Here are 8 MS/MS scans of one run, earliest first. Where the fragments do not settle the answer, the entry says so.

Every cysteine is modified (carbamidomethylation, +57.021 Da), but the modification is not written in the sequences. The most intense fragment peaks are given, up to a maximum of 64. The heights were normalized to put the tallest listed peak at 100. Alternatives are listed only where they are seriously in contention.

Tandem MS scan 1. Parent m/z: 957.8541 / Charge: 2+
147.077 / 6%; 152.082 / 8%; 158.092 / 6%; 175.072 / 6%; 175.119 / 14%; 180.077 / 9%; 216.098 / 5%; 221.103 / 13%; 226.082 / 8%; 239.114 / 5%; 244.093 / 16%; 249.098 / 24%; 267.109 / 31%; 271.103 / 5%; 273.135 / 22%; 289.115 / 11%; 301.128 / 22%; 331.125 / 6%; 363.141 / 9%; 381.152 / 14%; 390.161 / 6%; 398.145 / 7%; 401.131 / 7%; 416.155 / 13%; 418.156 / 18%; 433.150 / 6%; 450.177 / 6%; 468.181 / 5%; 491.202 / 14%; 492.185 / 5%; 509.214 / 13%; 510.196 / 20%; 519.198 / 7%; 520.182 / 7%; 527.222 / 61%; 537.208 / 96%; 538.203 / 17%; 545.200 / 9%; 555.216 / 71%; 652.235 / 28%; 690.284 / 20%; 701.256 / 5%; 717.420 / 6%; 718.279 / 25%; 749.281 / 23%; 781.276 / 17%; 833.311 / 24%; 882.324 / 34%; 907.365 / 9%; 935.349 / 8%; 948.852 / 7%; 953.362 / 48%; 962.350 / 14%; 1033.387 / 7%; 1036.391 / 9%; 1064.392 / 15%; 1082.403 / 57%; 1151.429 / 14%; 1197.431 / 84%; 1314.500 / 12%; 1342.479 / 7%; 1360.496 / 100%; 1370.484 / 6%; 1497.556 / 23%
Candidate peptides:
1. SSNEHYDEATEDSCS[Formyl]R, probability 90%
Intensity explained: 87%
Fragment annotation:
147.077	a2
158.092	y1-NH3
175.072	b2
175.119	y1
216.098	int. NE-CO
226.082	int. NE-H2O
239.114	int. EH-CO
244.093	int. NE
249.098	int. EH-H2O
267.109	int. EH
271.103	b3-H2O
273.135	int. HY-CO
289.115	b3
301.128	int. HY
331.125	int. SNE
363.141	int. NEH-H2O
381.152	int. NEH
390.161	a4
401.131	b4-NH3
416.155	int. HYD
418.156	b4
433.150	y3-NH3
450.177	y3
468.181	y8-H2O++
519.198	y4-H2O
520.182	y4-NH3
527.222	a5
537.208	y4
545.200	int. EHYD
555.216	b5
652.235	y5
690.284	a6
701.256	b6-NH3
718.279	b6
749.281	y12++
781.276	y6
833.311	b7
882.324	y7
935.349	y8-H2O
948.852	precursor-H2O++
953.362	y8
962.350	b8
1033.387	b9
1064.392	y9-H2O
1082.403	y9
1197.431	y10
1342.479	y11-H2O
1360.496	y11
1497.556	y12

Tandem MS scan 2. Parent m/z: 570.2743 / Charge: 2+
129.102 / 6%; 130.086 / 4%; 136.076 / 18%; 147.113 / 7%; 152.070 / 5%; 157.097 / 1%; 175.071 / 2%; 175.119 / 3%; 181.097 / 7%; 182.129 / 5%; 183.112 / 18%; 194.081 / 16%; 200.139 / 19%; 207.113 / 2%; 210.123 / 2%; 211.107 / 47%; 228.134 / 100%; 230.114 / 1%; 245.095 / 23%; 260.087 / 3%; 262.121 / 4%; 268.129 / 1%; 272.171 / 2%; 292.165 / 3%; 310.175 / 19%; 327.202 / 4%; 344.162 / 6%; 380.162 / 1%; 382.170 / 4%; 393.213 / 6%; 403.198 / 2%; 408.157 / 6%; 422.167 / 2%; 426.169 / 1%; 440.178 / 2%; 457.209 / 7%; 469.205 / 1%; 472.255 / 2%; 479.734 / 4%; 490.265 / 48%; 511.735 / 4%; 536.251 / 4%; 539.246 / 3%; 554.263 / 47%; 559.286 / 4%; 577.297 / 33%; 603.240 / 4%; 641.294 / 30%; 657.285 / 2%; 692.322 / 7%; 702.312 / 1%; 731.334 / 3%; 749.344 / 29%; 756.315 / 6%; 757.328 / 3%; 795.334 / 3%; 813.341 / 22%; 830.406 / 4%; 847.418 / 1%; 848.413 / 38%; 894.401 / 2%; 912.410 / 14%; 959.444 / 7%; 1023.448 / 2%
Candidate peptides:
1. VQVGN[Deamidated]SPM[Oxidation]YK, probability 99%
Intensity explained: 82%
Fragment annotation:
129.102	y1-H2O
130.086	y1-NH3
136.076	immonium Y
147.113	y1
157.097	int. VG
200.139	a2
210.123	b2-H2O
211.107	b2-NH3
228.134	b2
245.095	int. PM[Oxidation]
260.087	int. GN[Deamidated]S
292.165	y2-H2O
310.175	y2
327.202	b3
393.213	y3-CH4SO
408.157	int. PM[Oxidation]Y
457.209	y3
490.265	y4-CH4SO
511.735	y9-H2O++
536.251	y4-H2O
554.263	y4
577.297	y5-CH4SO
641.294	y5
692.322	y6-CH4SO
749.344	y7-CH4SO
756.315	y6
795.334	y7-H2O
813.341	y7
848.413	y8-CH4SO
894.401	y8-H2O
912.410	y8
1023.448	y9-NH3

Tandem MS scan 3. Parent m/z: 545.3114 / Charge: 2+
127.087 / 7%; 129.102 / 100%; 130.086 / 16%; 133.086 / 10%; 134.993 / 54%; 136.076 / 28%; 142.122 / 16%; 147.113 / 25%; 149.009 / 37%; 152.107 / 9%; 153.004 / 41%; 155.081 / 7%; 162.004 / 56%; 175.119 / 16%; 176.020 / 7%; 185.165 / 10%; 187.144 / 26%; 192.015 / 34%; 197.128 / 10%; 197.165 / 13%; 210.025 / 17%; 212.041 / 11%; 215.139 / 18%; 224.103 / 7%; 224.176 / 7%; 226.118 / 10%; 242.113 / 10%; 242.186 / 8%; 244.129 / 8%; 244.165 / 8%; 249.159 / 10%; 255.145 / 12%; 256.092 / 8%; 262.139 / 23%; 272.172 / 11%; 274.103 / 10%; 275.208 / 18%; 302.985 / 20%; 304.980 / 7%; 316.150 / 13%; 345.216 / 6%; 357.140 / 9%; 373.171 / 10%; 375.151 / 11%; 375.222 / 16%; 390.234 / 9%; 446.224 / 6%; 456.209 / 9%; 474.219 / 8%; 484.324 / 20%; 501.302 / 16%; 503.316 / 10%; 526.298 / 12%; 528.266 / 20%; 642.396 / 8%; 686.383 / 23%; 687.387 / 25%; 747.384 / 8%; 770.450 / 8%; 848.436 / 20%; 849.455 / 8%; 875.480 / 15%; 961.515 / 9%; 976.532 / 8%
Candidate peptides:
1. KLTGSEVLDK, probability 90%
Intensity explained: 23%
Fragment annotation:
129.102	y1-H2O
130.086	y1-NH3
147.113	y1
224.176	b2-H2O
242.186	b2
244.129	y2-H2O
262.139	y2
375.222	y3
747.384	y7
848.436	y8
961.515	y9

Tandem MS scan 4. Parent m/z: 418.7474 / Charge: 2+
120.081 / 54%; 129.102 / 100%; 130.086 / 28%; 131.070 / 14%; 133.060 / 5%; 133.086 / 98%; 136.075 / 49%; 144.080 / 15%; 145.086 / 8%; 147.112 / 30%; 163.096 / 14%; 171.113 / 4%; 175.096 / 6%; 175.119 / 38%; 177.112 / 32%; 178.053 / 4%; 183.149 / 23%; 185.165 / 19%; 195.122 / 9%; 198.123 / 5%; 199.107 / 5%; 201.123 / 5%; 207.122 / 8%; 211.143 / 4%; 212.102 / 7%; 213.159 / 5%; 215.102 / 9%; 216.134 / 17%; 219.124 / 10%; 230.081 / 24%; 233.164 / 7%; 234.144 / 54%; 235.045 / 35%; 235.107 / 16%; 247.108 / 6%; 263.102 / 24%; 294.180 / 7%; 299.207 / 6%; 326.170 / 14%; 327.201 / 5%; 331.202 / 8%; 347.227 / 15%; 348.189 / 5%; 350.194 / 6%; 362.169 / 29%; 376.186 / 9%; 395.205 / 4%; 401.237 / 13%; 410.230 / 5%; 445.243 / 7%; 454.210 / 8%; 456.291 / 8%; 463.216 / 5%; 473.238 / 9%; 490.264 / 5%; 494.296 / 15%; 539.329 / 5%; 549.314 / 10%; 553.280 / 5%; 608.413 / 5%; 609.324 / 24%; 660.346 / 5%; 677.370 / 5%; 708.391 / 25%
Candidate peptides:
1. KVDFLSK, probability 99%
Intensity explained: 42%
Fragment annotation:
120.081	immonium F
129.102	y1-H2O
130.086	y1-NH3
147.112	y1
211.143	b2-NH3
216.134	y2-H2O
234.144	y2
326.170	b3-NH3
347.227	y3
348.189	int. FLS
362.169	int. VDF
376.186	int. DFL
410.230	precursor-NH3++
463.216	int. DFLS
473.238	b4-NH3
490.264	b4
494.296	y4
609.324	y5
708.391	y6

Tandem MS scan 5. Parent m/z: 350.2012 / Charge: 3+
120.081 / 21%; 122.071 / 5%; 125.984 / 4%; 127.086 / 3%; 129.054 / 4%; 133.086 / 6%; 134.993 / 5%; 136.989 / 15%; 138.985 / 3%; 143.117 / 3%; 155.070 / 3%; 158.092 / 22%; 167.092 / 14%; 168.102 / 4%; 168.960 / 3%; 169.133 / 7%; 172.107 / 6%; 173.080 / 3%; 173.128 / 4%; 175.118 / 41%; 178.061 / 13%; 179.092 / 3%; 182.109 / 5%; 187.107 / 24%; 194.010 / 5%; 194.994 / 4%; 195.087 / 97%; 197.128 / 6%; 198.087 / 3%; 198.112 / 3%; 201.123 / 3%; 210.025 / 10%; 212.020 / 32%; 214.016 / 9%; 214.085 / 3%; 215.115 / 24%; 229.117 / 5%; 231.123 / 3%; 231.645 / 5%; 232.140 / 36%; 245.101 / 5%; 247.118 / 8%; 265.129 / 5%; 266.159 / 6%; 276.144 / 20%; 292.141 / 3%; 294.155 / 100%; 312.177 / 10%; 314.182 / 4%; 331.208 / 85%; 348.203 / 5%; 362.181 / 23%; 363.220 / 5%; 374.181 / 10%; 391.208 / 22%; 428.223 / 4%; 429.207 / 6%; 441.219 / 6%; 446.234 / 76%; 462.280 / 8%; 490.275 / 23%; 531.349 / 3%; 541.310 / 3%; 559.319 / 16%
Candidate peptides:
1. GHVPVLDVGR, probability 99%
Intensity explained: 68%
Fragment annotation:
158.092	y1-NH3
167.092	a2
169.133	int. VP-CO
175.118	y1
195.087	b2
197.128	int. VP
201.123	int. LD-CO
215.115	y2-NH3
229.117	int. LD
232.140	y2
266.159	a3
276.144	b3-H2O
294.155	b3
314.182	y3-NH3
331.208	y3
391.208	b4
428.223	y4-H2O
429.207	y4-NH3
446.234	y4
462.280	a5
490.275	b5
541.310	y5-H2O
559.319	y5

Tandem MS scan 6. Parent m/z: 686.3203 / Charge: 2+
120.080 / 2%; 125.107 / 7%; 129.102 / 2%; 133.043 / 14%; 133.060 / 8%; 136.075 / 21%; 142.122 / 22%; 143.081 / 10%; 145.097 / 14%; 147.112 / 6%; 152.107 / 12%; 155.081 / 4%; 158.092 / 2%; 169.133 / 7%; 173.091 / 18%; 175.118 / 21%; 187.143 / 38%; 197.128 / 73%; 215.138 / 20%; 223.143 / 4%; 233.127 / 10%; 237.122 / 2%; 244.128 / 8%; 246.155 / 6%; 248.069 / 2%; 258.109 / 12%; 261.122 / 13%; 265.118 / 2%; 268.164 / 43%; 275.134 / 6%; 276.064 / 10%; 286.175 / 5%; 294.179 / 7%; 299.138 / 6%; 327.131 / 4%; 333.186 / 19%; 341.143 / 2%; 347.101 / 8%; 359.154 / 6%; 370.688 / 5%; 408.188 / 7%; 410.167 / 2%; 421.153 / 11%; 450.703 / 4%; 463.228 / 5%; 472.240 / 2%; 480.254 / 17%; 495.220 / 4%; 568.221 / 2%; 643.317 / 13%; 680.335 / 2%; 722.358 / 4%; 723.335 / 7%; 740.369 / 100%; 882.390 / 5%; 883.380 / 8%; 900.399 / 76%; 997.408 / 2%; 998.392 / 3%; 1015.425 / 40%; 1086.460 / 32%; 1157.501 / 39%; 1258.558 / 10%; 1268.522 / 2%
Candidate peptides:
1. LTAADCPYFSAR, probability 99%
Intensity explained: 86%
Fragment annotation:
120.080	immonium F
133.043	immonium C(cam)
136.075	immonium Y
143.081	int. AA
145.097	int. TA-CO
155.081	int. TA-H2O
158.092	y1-NH3
173.091	int. TA
175.118	y1
187.143	a2
197.128	b2-H2O
215.138	b2
233.127	int. PY-CO
244.128	int. TAA
246.155	y2
248.069	int. DC-CO
258.109	int. AAD
261.122	int. PY
268.164	b3-H2O
276.064	int. DC
286.175	b3
333.186	y3
347.101	int. ADC
359.154	int. TAAD
370.688	y6++
408.188	int. PYF
421.153	int. CPY
450.703	y7++
463.228	y4-NH3
472.240	b5
480.254	y4
495.220	int. PYFS
568.221	int. CPYF
643.317	y5
722.358	y6-H2O
740.369	y6
882.390	y7-H2O
883.380	y7-NH3
900.399	y7
997.408	y8-H2O
998.392	y8-NH3
1015.425	y8
1086.460	y9
1157.501	y10

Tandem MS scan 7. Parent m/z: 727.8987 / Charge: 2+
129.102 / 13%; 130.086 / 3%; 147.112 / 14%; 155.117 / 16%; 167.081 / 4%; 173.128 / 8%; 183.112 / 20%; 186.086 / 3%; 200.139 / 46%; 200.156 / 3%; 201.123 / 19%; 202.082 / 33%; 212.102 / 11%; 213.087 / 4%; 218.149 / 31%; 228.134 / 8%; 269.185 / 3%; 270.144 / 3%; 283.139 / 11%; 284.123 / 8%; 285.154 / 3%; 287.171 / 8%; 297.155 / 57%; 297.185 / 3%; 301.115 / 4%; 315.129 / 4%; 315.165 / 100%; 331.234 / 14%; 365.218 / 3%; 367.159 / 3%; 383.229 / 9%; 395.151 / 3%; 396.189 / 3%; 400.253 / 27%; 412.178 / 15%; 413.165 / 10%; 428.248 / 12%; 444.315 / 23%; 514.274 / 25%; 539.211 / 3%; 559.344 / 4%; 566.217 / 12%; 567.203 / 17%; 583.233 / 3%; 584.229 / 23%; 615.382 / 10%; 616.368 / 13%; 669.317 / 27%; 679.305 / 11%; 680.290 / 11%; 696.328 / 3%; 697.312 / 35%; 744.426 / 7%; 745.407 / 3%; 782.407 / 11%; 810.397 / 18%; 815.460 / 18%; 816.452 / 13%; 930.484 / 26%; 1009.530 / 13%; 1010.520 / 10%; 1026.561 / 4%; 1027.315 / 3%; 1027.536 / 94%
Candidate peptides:
1. LSNLPNAEGN[Deamidated]LIAK, probability 75%
2. LSNLPN[Deamidated]AEGNLIAK, probability 25%
The site of the modification is ambiguous.
Fragment annotation for the leading candidate:
129.102	y1-H2O
130.086	y1-NH3
147.112	y1
173.128	a2
183.112	b2-H2O
186.086	int. NA
200.139	y2-H2O
201.123	b2
202.082	int. SN
212.102	int. PN
218.149	y2
228.134	int. NL
283.139	int. PNA
287.171	a3
297.155	b3-H2O
315.129	int. NAE
315.165	b3
331.234	y3
400.253	a4
428.248	b4
444.315	y4
514.274	y10++
559.344	y5
584.229	int. PNAEGN[Deamidated]
616.368	y6
745.407	y7
816.452	y8
930.484	y9
1009.530	y10-H2O
1010.520	y10-NH3
1027.536	y10

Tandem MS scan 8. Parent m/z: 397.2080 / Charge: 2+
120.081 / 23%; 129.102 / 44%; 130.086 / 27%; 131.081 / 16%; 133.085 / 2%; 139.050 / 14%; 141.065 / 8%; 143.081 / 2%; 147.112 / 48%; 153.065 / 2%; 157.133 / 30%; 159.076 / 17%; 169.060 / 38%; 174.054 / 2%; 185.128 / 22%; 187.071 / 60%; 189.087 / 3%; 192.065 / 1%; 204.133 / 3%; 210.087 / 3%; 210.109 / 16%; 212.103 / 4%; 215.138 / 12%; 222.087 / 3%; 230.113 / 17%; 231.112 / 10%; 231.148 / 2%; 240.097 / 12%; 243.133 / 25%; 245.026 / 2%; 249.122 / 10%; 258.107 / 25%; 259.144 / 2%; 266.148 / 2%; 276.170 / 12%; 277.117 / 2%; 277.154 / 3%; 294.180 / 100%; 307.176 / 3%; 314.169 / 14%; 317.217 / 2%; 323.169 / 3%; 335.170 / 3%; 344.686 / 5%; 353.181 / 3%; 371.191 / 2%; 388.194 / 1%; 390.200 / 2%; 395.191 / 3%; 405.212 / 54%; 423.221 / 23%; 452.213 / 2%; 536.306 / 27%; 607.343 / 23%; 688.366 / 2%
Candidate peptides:
1. [Formyl]-SAAIEFK, probability 80%
2. S[Formyl]AAIEFK, probability 5%
The site of the modification is ambiguous.
Fragment annotation for the leading candidate:
120.081	immonium F
129.102	y1-H2O
130.086	y1-NH3
143.081	int. AA
147.112	y1
157.133	int. AI-CO
159.076	a2
169.060	b2-H2O
185.128	int. AI
187.071	b2
215.138	int. IE-CO
230.113	a3
240.097	b3-H2O
243.133	int. IE
249.122	int. EF-CO
258.107	b3
276.170	y2-H2O
277.117	int. EF
277.154	y2-NH3
294.180	y2
314.169	int. AIE
353.181	b4-H2O
371.191	b4
390.200	int. IEF
405.212	y3-H2O
423.221	y3
536.306	y4
607.343	y5

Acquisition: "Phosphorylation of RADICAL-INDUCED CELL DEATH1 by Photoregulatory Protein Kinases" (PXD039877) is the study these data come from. Origin (species): Arabidopsis thaliana. The study asks which kinases phosphorylate the plant transcriptional co-regulator RCD1 and where. Recombinant GST-RCD1 was phosphorylated in vitro by each of four photoregulatory protein kinases (PPK1-4) or left without kinase, and phosphopeptides were mapped by LC-MS/MS; an in vivo immunoprecipitate of RCD1 from Arabidopsis was also analysed. The protease here was trypsin. The instrument in this experiment was Q Exactive HF; ions were fragmented by HCD.